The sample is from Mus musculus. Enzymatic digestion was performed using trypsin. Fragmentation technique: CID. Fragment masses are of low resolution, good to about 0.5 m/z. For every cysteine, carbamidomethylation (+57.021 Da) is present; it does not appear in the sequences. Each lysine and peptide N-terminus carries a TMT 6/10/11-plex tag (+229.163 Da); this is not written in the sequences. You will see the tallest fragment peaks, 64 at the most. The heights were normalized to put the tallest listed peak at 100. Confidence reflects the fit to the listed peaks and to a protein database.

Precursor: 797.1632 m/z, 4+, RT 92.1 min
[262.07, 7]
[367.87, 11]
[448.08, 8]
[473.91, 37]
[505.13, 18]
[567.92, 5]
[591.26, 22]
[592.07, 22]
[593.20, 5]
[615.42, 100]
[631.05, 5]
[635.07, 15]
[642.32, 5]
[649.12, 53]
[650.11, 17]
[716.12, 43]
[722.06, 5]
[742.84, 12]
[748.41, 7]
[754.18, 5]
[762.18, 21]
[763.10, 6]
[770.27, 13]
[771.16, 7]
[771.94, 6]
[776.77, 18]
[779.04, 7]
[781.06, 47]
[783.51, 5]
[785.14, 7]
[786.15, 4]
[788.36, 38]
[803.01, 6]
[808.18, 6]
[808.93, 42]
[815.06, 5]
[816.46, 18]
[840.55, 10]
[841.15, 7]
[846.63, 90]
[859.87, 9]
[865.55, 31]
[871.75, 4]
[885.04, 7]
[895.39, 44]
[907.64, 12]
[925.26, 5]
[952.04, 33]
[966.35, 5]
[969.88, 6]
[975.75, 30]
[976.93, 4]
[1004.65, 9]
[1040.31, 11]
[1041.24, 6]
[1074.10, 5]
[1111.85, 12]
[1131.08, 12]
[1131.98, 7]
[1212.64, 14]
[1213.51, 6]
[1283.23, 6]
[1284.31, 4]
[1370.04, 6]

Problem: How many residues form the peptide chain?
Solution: Length: 25 residues.

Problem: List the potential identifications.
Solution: FKPDPSVPSAFSALNEDYIGSGWSR (high, 99%)

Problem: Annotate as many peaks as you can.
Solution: 262.07 y(2), 367.87 b(2)²⁺, 448.08 y(3), 473.91 b(4)²⁺, 505.13 y(4), 592.07 y(5), 593.20 y(5)+i, 615.42 b(7)²⁺, 631.05 y(6)-H2O, 642.32 y(11)²⁺, 649.12 y(6), 650.11 y(6)+i, 742.84 b(10)²⁺, 762.18 y(7), 763.10 y(7)+i, 816.46 b(11)²⁺, 859.87 b(12)²⁺, 895.39 b(13)²⁺, 925.26 y(8), 952.04 b(14)²⁺, 969.88 y(18)-H2O²⁺, 1040.31 y(9), 1041.24 y(9)+i, 1111.85 y(21)-NH3²⁺ or y(21)-H2O²⁺, 1131.08 b(17)²⁺, 1212.64 b(18)²⁺ or b(7)-NH3, 1283.23 y(11), 1284.31 y(11)+i

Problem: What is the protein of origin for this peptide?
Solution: Nuclease EXOG, mitochondrial (Exog, Q8C163), residues 114 to 138.

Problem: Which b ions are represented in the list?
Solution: b2, b4, b7, b10, b11, b12, b13, b14 and b17.